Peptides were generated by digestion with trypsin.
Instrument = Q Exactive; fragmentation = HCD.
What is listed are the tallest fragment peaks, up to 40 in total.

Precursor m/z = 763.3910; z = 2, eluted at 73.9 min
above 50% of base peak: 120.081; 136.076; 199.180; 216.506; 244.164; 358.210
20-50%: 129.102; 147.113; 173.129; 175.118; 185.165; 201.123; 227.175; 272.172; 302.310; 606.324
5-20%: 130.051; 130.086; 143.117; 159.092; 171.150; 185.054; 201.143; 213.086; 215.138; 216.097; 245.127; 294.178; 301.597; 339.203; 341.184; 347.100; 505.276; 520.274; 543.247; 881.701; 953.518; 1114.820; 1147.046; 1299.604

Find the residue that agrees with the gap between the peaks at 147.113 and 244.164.
That is a gap of 97.051, so it matches proline (P) (residue mass 97.053).

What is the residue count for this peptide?
It contains 13 residues.

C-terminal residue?
K, that is, lysine.

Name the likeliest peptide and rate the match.
IIDC[Carbamidomethyl]AFTVTFNPK (confidence 99%)

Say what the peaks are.
147.113 = y1 | 244.164 = y2 | 358.210 = y3 | 505.276 = y4 | 606.324 = y5 | 1299.604 = y11 | 227.175 = b2 | 129.102 = y1-H2O | 130.086 = y1-NH3 | 341.184 = y3-NH3 | 199.180 = a2 | 173.129 = internal TV-CO | 201.123 = internal TV | 347.100 = internal DC[Carbamidomethyl]A | 120.081 = F immonium